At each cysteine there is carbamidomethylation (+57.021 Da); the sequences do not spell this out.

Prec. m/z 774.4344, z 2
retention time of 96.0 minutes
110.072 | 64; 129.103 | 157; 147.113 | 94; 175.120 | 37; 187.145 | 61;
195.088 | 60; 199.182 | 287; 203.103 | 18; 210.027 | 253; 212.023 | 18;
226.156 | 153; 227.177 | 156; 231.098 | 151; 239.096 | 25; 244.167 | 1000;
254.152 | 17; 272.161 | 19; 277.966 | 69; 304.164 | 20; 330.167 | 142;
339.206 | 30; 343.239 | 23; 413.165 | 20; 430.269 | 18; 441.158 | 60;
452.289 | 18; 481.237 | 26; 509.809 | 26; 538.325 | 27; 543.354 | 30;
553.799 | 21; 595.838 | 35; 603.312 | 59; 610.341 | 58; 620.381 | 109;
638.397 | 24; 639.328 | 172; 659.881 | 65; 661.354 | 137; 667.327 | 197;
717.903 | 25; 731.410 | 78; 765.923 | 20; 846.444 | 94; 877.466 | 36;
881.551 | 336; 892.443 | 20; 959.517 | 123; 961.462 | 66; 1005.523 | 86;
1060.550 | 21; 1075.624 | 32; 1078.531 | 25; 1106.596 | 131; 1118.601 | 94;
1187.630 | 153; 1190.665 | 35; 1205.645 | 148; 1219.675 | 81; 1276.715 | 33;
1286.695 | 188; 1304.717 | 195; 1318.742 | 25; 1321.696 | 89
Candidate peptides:
1. LIMDGHPIQLSVPK | 99%
Elemental formula: C70H118N18O19S
Calculated monoisotopic mass: 1546.8541 Da
Explained intensity: 69%
Cleavages seen: 12 of 13
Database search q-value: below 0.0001
Neutral mass: 1546.854 Da
Fragment ions:
  110.072 immonium H
  129.103 y1-H2O
  147.113 y1
  195.088 int. GH
  199.182 a2
  226.156 y2-H2O
  227.177 b2
  244.167 y2
  339.206 int. PIQ
  343.239 y3
  430.269 y4
  441.158 int. MDGH
  452.289 int. PIQL
  509.809 y9²⁺
  538.325 y10²⁺
  543.354 y5
  595.838 y11²⁺
  639.328 a6
  661.354 y12²⁺
  667.327 b6
  717.903 y13²⁺
  765.923 parent-NH3²⁺
  877.466 b8
  881.551 y8
  1005.523 b9
  1075.624 y10
  1118.601 b10
  1187.630 b11-H2O
  1190.665 y11
  1205.645 b11
  1276.715 a12
  1286.695 b12-H2O
  1304.717 b12
  1321.696 y12
Probably mixed in: TEVLFLDKGLEER/2 at m/z 774.91, with y1 175.120, b2 231.098, y2 304.164, b3 330.167, y5 603.312, y6 731.410, y8 959.517, y9 1106.596, y10 1219.675, y11 1318.742

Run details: Proteins were digested with trypsin. These spectra were measured on Q Exactive.